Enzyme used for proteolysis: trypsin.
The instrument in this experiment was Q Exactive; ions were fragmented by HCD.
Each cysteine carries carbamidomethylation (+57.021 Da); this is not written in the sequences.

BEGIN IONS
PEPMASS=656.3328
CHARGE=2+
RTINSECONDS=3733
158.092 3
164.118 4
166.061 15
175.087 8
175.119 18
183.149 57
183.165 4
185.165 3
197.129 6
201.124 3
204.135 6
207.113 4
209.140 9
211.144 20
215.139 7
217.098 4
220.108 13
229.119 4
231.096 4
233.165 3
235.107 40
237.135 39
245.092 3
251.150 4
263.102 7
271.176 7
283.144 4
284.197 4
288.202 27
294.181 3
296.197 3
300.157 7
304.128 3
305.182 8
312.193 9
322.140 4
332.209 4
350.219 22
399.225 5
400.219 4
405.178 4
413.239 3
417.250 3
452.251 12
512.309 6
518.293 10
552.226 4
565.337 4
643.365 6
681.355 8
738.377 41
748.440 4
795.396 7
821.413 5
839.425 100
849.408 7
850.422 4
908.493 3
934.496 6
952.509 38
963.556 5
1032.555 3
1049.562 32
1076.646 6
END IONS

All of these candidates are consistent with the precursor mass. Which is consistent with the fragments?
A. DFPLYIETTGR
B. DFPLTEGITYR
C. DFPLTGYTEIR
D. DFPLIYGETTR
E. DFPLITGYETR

C

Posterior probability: 0.99
Ions assigned:
y1 +R 175.119
y2 +I 288.202
y4 +TE 518.293
y5 +Y 681.355
y6 +G 738.377
y7 +T 839.425
y8 +L 952.509
y9 +P 1049.562
b2 +DF 263.102
y1-NH3 158.092
y2-NH3 271.176
y3-NH3 400.219
y7-H2O 821.413
y8-H2O 934.496
b2-H2O 245.092
a2 235.107
int PL-CO 183.149
int LT-H2O 197.129
int PL 211.144
int LT 215.139
int TE 231.096
int PLT-H2O 294.181
int TGY-H2O 304.128
int PLT 312.193
int TGY 322.140